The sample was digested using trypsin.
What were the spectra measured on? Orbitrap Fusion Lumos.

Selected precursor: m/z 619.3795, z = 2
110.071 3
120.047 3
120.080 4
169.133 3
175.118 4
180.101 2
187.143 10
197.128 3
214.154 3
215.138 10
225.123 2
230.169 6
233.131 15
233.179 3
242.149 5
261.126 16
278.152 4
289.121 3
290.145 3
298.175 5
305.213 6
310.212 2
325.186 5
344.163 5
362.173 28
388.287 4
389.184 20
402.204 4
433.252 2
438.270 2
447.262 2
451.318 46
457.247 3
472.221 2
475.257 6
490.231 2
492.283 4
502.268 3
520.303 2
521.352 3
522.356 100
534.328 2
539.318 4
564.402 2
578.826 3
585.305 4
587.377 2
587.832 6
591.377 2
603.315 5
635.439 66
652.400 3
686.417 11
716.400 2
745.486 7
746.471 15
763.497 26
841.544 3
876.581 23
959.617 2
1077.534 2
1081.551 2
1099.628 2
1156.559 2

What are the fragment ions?
| m/z | ion |
|---|---|
| 451.32 | y1 |
| 522.36 | y2 |
| 635.44 | y3 |
| 763.50 | y4 |
| 876.58 | y5 |
| 215.14 | b2 |
| 362.17 | b3 |
| 475.26 | b4 |
| 603.32 | b5 |
| 716.40 | b6 |
| 745.49 | y4-H2O |
| 746.47 | y4-NH3 |
| 959.62 | y6-CH4SO |
| 197.13 | b2-H2O |
| 298.18 | b3-CH4SO |
| 344.16 | b3-H2O |
| 457.25 | b4-H2O |
| 539.32 | b5-CH4SO |
| 585.31 | b5-H2O |
| 652.40 | b6-CH4SO |
| 187.14 | a2 |
| 447.26 | a4 |
| 587.38 | precursor-CH4SO++ |
| 214.15 | internal LQ-CO |
| 233.13 | internal LM[Oxidation]-CO |
| 242.15 | internal LQ |
| 261.13 | internal LM[Oxidation] |
| 389.18 | internal M[Oxidation]LQ |
| 502.27 | internal LM[Oxidation]LQ |
| 305.21 | tag ion |

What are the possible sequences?
  TLM[Oxidation]LQIAK[TMTpro] - 99%

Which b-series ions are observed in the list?
b2, b3, b4, b5 and b6.

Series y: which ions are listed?
y1, y2, y3, y4 and y5.

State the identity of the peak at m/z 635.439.
mz=635.439; ion=y3; description=the last 3 residues (IAK), charge 1+

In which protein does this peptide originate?
Troponin I, cardiac muscle (Tnni3, P48787), residues 52 to 59.